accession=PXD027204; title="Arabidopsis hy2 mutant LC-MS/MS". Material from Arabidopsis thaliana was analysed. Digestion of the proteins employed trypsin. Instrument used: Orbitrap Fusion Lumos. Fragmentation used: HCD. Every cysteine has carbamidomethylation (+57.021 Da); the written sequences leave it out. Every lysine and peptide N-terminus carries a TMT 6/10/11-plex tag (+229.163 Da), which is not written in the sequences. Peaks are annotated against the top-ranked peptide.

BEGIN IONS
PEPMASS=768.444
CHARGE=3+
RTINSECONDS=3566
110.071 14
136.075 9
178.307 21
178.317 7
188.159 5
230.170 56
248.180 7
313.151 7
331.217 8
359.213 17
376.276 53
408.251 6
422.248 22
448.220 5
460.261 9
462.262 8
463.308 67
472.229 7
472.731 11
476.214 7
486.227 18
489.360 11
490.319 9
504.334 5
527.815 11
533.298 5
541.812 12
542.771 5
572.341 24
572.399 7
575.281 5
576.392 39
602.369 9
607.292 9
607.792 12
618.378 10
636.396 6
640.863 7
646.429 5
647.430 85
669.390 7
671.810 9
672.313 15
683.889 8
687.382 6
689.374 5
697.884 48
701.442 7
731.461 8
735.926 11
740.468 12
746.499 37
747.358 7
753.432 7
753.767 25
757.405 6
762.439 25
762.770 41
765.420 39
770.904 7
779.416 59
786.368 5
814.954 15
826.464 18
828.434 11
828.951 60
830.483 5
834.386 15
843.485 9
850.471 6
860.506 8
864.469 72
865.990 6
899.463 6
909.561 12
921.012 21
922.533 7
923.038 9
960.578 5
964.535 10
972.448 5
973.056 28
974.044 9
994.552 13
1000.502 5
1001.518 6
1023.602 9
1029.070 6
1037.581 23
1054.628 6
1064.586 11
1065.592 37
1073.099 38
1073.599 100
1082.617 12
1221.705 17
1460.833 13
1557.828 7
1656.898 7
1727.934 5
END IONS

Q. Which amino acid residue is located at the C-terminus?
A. It is lysine (K).

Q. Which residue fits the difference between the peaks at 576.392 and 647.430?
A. A gap of 71.038 fits alanine (A), residue mass 71.037.

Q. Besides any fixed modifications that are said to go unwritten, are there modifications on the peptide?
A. No modifications to list.

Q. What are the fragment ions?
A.
- 136.075: immonium Y
- 230.170: whole tag
- 313.151: int(PTN)
- 331.217: a1
- 359.213: b1
- 376.276: y1
- 422.248: b5^2+
- 448.220: int(NYVA)
- 460.261: b2
- 462.262: b6-NH3^2+
- 463.308: y2
- 476.214: int(PTNY)
- 533.298: b8-NH3^2+
- 541.812: b8^2+
- 575.281: int(PTNYV)
- 576.392: y3
- 640.863: b10^2+
- 647.430: y4
- 687.382: b4
- 689.374: b11-NH3^2+
- 697.884: b11^2+
- 746.499: y5
- 762.439: precursor-H2O^3+
- 762.770: precursor-NH3^3+
- 770.904: b12-NH3^2+
- 779.416: b12^2+
- 826.464: b5-NH3
- 828.951: b13^2+
- 843.485: b5
- 864.469: b14^2+
- 865.990: y14^2+
- 909.561: y6
- 921.012: b15^2+
- 922.533: y15^2+
- 923.038: y15^2+ isotope
- 964.535: b16^2+
- 973.056: y16^2+
- 994.552: b7-NH3
- 1023.602: y7
- 1054.628: a8
- 1065.592: b8-NH3
- 1082.617: b8
- 1221.705: y9
- 1460.833: y12
- 1557.828: b12
- 1656.898: b13
- 1727.934: b14

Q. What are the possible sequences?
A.
* ETLNRPAAPTNYVAISK | 99%